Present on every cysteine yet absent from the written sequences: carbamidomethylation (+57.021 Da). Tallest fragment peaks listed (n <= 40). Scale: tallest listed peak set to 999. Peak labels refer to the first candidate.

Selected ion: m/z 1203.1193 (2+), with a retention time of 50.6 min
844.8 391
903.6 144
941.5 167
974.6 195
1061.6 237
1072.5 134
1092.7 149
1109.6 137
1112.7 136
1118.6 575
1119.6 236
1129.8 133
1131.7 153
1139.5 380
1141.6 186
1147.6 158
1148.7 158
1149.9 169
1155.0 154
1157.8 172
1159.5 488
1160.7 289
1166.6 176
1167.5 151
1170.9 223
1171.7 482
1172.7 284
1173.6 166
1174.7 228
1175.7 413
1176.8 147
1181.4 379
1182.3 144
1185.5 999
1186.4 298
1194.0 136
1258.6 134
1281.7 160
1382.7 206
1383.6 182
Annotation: 903.6 is y8, 974.6 is y9, 1061.6 is y10, 1118.6 is y11, 1281.7 is y12, 1382.7 is y13, 1119.6 is y11 13C, 1383.6 is y13 13C
Peptide: IQITYYLQTYGSATQDLIGEK
Probability correct: 90%
Modifications: none; Molecular formula: C109H169N25O36; Calculated mass: 2404.2162 Da; Intensity explained: 20%; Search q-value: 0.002

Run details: Recorded for this sample: run type: standard; material: synthetic tryptic peptide pool. MS/MS on Orbitrap Fusion ETD, fragmentation by CID. Fragment m/z values are accurate only to about 0.5. No biological sample was used; the peptides were synthesised.